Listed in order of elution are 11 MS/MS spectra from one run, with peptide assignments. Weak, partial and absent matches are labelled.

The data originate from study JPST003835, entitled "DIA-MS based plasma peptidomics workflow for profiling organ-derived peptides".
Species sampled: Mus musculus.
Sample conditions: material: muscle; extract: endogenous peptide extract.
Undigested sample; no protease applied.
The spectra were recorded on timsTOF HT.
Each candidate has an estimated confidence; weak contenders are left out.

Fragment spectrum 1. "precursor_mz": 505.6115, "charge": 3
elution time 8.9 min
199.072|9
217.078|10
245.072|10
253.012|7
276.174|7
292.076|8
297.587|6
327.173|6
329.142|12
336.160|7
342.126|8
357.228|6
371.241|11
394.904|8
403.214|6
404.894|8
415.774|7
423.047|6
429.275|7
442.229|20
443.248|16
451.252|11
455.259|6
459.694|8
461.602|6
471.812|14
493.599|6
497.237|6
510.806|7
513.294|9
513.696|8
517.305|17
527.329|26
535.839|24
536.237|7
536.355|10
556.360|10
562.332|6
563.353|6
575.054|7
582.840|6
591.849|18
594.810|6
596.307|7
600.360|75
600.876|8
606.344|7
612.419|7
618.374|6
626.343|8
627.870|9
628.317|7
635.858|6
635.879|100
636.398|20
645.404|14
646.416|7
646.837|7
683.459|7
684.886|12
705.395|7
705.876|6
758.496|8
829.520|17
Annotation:
635.879  y12²⁺
600.360  y11²⁺
527.329  y10-NH3²⁺
535.839  y10²⁺
442.229  internal-AEQL
591.849  y11-NH3²⁺
829.520  y8
517.305  y5
471.812  y9²⁺
645.404  y6
684.886  b13²⁺
371.241  y7-NH3²⁺
217.078  a2
245.072  b2
758.496  y7
ID: DEAEQLALKGGKKQ, 50% or DEAEQIALKGGKKQ, 50%
Precursor neutral mass: 1513.813 Da

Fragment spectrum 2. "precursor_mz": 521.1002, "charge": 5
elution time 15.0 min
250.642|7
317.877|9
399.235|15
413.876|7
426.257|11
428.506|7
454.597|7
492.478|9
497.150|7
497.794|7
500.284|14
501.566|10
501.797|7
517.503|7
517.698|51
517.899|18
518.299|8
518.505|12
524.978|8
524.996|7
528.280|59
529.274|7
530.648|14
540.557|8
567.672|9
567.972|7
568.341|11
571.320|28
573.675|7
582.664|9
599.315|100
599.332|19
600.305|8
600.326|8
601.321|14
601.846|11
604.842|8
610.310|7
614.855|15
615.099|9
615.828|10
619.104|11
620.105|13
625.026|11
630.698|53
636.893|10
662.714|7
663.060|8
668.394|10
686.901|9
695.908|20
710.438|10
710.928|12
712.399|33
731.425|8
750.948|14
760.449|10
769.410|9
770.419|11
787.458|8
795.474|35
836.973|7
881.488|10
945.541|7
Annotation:
599.315  b5
528.280  b4
630.698  y17³⁺
517.698  precursor-NH3⁵⁺
795.474  y14²⁺
712.399  b6
571.320  a5
517.899  precursor-NH3⁵⁺ iso1
399.235  b3
500.284  a4
530.648  y14³⁺
636.893  y11²⁺
668.394  y18³⁺
517.503  precursor-H2O⁵⁺
945.541  y17²⁺
ID: RIEEALGDKAVFAGRKFRNPKAK, 90%
Modified residues: none; Mass error: -0.7 ppm; Bond coverage: 6 of 22; Precursor neutral mass: 2600.465 Da

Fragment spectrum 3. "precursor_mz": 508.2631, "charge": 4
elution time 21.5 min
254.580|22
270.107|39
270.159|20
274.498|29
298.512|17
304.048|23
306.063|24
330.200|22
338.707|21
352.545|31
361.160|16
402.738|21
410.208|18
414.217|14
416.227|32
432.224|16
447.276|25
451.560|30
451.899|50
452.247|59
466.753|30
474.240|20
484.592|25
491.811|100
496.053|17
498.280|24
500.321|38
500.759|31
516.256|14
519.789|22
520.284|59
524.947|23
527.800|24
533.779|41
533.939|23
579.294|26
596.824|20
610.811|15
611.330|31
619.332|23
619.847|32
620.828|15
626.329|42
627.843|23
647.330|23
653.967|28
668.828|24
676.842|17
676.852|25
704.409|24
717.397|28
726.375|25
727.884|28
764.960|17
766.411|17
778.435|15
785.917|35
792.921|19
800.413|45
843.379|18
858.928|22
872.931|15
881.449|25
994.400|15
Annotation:
452.247  b8-NH3²⁺
533.779  b9-NH3²⁺
451.560  b12³⁺
579.294  y4
484.592  b13³⁺
881.449  b15²⁺
726.375  b13²⁺
619.332  b11²⁺
474.240  y8²⁺
676.842  b12²⁺
432.224  y3
872.931  b15-NH3²⁺
610.811  b11-NH3²⁺
414.217  y3-H2O
ID: RRPPGREAYPGDVFYLH, 90%
Modified residues: none; Mass error: -2.4 ppm; Bond coverage: 6 of 16; Precursor neutral mass: 2029.023 Da

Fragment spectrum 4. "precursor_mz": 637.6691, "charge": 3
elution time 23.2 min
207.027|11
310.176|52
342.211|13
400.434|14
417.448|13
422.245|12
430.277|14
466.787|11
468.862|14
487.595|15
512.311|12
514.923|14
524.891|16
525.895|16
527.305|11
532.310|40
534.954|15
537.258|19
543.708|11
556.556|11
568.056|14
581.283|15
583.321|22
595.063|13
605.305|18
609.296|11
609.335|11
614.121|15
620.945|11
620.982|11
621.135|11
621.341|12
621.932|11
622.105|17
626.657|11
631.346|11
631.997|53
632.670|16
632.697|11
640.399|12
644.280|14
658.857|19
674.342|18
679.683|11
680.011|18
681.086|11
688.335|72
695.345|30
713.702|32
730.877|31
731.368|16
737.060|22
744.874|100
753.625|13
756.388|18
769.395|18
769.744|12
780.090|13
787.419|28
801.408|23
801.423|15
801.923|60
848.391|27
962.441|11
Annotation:
744.874  b13²⁺
688.335  b12²⁺
631.997  precursor-NH3³⁺
310.176  y2
532.310  y9²⁺
848.391  b7
537.258  b9-NH3²⁺
605.305  b5
801.423  b14²⁺
581.283  b10²⁺
962.441  b8
ID: GLRDYQDNKADVILKY, 90%
Modified residues: none; Mass error: -2.3 ppm; Bond coverage: 7 of 15; Precursor neutral mass: 1909.985 Da

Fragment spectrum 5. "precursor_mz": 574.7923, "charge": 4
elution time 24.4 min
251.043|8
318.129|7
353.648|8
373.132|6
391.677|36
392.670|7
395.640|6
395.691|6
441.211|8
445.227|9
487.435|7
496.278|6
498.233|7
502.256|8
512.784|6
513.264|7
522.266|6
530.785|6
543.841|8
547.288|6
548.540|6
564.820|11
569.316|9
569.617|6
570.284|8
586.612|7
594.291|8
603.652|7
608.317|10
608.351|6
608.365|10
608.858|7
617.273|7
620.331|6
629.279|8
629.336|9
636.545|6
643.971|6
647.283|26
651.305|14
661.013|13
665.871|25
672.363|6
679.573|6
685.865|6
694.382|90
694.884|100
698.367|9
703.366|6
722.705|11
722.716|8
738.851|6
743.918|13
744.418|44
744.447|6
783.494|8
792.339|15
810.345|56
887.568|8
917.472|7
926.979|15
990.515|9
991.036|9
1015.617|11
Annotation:
694.884  y13²⁺ iso1
694.382  y13²⁺
810.345  b7
647.283  b6
665.871  y12²⁺
792.339  b7-H2O
743.918  y14²⁺
1015.617  y9
445.227  b4
990.515  y18²⁺
887.568  y8
783.494  y7-NH3
543.841  y10²⁺
570.284  precursor-H2O⁴⁺
594.291  b16³⁺
629.279  b6-H2O
917.472  y17-H2O²⁺
703.366  y19³⁺
608.351  y11²⁺
685.865  y13-NH3²⁺
496.278  y14³⁺
ID: MGQKDSYVGDEAQSKRGILTL, 99%
Modified residues: none; Mass error: -5.6 ppm; Bond coverage: 12 of 20; Precursor neutral mass: 2295.140 Da

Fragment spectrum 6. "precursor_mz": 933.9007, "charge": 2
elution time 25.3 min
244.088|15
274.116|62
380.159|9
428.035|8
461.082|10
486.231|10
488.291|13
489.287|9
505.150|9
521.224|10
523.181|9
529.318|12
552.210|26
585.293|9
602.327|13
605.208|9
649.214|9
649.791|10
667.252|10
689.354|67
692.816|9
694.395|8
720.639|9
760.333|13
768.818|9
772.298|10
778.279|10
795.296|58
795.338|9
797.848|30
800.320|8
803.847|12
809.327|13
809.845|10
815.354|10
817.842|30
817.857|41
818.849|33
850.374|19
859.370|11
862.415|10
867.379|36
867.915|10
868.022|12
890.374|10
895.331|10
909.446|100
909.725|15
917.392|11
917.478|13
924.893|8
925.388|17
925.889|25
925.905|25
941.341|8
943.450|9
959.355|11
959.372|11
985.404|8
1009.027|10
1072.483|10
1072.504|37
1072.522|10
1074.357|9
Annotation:
909.446  y8
689.354  y6
274.116  b2
795.296  b6
1072.504  y9
867.379  b14²⁺
817.842  b13²⁺
552.210  b4
925.889  precursor-NH3²⁺ iso1
925.388  precursor-NH3²⁺
809.327  b13-NH3²⁺
602.327  y5
488.291  y4
649.791  y11-NH3²⁺
890.374  y14²⁺
778.279  b6-NH3
585.293  y5-NH3
649.214  b5-NH3
924.893  precursor-H2O²⁺
941.341  b7-NH3
ID: SWYDNEYGYSNRVVD, 99%
Modified residues: none; Mass error: +0.6 ppm; Bond coverage: 10 of 14; Precursor neutral mass: 1865.787 Da

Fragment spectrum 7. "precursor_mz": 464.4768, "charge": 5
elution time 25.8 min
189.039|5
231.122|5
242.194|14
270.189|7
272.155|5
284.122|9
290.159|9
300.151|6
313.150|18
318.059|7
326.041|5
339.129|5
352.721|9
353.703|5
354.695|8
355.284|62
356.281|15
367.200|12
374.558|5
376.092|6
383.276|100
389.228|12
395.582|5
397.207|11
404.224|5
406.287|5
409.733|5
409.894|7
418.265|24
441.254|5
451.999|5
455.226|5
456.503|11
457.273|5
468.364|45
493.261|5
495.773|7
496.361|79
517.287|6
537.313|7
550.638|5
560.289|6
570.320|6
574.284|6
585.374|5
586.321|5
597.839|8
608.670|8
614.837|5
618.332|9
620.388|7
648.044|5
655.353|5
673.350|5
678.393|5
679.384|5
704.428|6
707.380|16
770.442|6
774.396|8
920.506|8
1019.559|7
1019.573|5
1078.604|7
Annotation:
383.276  b3
496.361  b4
355.284  a3
468.364  a4
418.265  y4
242.194  a2
397.207  internal-LPGE
284.122  internal-PGE
352.721  y7²⁺
920.506  y9
270.189  b2
409.894  y12³⁺
704.428  y7
770.442  y15²⁺
678.393  y13²⁺
1019.573  y10
ID: RLLLPGELAKHAVSEGTKAVTK, 90%
Modified residues: none; Mass error: -0.2 ppm; Bond coverage: 10 of 21; Precursor neutral mass: 2317.348 Da

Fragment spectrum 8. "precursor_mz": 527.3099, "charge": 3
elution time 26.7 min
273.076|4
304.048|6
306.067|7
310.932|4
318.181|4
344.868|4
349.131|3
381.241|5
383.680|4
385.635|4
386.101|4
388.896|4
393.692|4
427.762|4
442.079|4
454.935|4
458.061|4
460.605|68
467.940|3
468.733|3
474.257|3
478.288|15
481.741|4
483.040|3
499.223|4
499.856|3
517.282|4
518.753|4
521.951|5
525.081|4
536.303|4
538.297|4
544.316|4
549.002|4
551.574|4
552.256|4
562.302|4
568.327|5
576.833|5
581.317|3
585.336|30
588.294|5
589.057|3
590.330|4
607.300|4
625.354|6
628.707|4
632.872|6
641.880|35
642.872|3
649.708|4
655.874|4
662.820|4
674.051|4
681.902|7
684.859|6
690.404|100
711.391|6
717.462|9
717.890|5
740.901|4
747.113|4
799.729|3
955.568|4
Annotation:
690.404  y12²⁺
460.605  y12³⁺
641.880  y11²⁺
585.336  y10²⁺
478.288  y8²⁺
717.462  y6
625.354  b6
632.872  y11-H2O²⁺
955.568  y8
427.762  y7²⁺
ID: SLPLVDTHSKRTLL, 90%
Modified residues: none; Mass error: -0.9 ppm; Bond coverage: 6 of 13; Precursor neutral mass: 1578.908 Da

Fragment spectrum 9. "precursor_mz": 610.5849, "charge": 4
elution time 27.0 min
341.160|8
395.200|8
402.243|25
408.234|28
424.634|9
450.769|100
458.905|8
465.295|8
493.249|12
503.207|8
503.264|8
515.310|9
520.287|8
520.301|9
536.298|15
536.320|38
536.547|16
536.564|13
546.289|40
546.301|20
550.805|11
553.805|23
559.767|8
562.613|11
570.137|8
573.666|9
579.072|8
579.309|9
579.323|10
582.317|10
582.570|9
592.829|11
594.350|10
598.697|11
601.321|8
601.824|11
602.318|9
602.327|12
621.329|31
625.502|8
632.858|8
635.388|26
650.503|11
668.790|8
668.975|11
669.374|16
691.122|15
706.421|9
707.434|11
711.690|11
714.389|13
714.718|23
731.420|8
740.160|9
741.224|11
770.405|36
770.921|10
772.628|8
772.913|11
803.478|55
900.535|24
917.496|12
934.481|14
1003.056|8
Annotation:
450.769  y8²⁺
803.478  y7
546.289  b17³⁺
536.320  y4
770.405  b16²⁺
635.388  y5
402.243  y7²⁺
900.535  y8
553.805  y21⁴⁺
714.718  y20³⁺ iso1
714.389  y20³⁺
917.496  y17²⁺
493.249  b6
592.829  y23⁴⁺
706.421  y6
602.318  b19³⁺
ID: AGVAHGIVSYGRGDAKPPAVFTRI, 90%
Modified residues: none; Mass error: -3.2 ppm; Bond coverage: 10 of 23; Precursor neutral mass: 2438.310 Da

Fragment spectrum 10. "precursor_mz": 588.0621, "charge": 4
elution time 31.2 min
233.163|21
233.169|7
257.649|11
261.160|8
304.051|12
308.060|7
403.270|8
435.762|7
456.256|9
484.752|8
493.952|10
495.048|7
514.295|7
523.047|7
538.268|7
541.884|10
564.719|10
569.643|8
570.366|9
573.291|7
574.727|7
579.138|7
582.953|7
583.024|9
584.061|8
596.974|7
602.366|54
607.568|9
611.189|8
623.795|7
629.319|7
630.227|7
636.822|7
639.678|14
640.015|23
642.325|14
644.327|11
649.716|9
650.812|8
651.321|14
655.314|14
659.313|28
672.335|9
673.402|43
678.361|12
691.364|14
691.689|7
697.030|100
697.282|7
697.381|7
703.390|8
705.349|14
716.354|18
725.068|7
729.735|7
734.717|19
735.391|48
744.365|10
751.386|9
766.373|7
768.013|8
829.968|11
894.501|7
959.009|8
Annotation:
697.030  y20³⁺
602.366  y6
673.402  y7
640.015  y18³⁺ iso1
233.163  a2
734.717  y21³⁺
639.678  y18³⁺
257.649  y5-NH3²⁺
829.968  y16²⁺
261.160  b2
403.270  y4
959.009  y18²⁺
894.501  y17²⁺
514.295  y5-NH3
ID: FLGDEETVRKAMEAVAAQGKAK, 90%
Modified residues: none; Mass error: +1.5 ppm; Bond coverage: 8 of 21; Precursor neutral mass: 2348.219 Da

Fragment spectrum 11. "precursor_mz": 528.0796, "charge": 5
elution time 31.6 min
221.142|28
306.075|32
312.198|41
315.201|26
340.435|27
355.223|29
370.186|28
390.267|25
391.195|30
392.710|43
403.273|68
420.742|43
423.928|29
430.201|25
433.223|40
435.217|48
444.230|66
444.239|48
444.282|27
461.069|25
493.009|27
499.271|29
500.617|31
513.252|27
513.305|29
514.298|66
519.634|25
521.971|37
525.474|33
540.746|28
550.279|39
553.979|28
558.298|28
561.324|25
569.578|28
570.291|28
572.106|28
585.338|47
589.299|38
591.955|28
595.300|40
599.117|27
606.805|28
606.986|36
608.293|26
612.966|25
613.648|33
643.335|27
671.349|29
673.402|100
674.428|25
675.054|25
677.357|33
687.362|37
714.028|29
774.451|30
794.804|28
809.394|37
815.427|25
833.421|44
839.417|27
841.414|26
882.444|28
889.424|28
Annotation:
673.402  y7
403.273  y4
514.298  y5-NH3
435.217  b3
585.338  y6-NH3
ID: MRFLGDEETVRKAMEAVAAQGKAK, 60%
Precursor neutral mass: 2635.362 Da